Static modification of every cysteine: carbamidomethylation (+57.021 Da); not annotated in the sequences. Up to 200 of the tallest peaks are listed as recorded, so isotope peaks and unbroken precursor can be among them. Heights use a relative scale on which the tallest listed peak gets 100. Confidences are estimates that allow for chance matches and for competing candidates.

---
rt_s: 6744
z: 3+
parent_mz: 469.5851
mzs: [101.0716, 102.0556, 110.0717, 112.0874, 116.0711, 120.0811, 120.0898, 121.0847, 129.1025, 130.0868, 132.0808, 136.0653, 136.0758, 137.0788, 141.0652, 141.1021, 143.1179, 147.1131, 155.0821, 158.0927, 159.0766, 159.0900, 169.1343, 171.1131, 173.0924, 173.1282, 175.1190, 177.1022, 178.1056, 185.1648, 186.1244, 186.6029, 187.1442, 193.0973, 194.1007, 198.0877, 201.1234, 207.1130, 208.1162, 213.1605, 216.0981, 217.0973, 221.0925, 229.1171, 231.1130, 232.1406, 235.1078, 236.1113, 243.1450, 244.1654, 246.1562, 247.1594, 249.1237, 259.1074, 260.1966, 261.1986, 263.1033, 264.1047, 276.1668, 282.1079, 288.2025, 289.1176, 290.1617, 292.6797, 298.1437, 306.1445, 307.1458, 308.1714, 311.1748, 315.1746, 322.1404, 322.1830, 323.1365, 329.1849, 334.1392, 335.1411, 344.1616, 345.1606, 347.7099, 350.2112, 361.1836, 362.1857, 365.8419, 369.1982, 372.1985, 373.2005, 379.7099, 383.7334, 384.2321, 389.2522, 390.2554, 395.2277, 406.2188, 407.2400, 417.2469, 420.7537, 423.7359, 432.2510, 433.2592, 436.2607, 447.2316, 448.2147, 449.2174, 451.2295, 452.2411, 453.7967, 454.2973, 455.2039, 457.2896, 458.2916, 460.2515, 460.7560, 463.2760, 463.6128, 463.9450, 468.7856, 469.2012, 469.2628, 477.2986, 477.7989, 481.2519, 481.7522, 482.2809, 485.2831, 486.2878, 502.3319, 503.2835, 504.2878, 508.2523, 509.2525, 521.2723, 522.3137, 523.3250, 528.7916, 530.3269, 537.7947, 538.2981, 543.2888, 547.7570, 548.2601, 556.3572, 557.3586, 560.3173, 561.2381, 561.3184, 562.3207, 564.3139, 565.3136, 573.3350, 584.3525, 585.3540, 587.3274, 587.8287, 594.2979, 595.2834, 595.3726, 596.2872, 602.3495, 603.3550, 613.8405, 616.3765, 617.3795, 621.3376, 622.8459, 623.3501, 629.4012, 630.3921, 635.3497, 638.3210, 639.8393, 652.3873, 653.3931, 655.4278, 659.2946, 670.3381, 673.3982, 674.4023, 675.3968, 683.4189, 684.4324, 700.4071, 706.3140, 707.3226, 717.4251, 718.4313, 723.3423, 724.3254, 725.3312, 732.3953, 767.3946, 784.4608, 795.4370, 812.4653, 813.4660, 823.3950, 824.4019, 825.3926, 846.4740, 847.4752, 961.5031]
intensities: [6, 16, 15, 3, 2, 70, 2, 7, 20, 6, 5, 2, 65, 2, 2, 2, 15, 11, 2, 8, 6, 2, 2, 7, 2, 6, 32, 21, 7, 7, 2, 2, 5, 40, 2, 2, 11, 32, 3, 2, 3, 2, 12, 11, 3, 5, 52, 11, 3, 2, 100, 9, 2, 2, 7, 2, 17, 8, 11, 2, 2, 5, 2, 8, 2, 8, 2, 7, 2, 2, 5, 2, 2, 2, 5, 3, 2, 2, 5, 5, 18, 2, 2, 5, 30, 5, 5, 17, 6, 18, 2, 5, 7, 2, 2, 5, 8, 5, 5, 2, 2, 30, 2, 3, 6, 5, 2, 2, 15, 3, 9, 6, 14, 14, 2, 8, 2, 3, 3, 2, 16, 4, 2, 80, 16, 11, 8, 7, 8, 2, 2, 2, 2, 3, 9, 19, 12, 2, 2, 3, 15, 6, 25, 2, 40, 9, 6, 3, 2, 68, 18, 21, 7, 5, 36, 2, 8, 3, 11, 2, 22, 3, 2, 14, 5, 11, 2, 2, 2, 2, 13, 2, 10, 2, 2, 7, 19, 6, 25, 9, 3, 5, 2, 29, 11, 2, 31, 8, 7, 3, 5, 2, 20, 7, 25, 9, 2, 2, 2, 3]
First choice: RSQLVVEFSN[Deamidated]AR (almost certain, 99%)
Modifications: deamidation on N10 | Elemental formula: C60H99N19O20 | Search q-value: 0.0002 | Neutral mass: 1405.733 Da
Peak identities: {"175.1190": "y1", "246.1562": "y2", "361.1836": "y3", "448.2147": "y4", "595.2834": "y5", "298.1437": "y5^2+", "724.3254": "y6", "823.3950": "y7", "372.1985": "b3", "186.6029": "b3^2+", "485.2831": "b4", "243.1450": "b4^2+", "584.3525": "b5", "292.6797": "b5^2+", "683.4189": "b6", "812.4653": "b7", "158.0927": "y1-17", "216.0981": "y4-17^2+", "706.3140": "y6-18", "795.4370": "b7-17", "457.2896": "a4", "556.3572": "a5", "655.4278": "a6", "329.1849": "int. SQL", "101.0716": "imm Q", "102.0556": "imm E", "112.0874": "imm R-17", "120.0811": "imm F", "121.0847": "imm F M+1", "247.1594": "y2 M+1", "362.1857": "y3 M+1", "373.2005": "b3 M+1", "449.2174": "y4 M+1", "458.2916": "a4 M+1", "486.2878": "b4 M+1", "557.3586": "a5 M+1", "585.3540": "b5 M+1", "596.2872": "y5 M+1", "707.3226": "y6-18 M+1", "725.3312": "y6 M+1", "813.4660": "b7 M+1", "824.4019": "y7 M+1"}

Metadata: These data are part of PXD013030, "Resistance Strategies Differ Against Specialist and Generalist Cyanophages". Conditions of this sample: organism: Synechococcus; treatment: cyanophage infection. The protease used was trypsin. The instrument in this experiment was Q Exactive; ions were fragmented by HCD.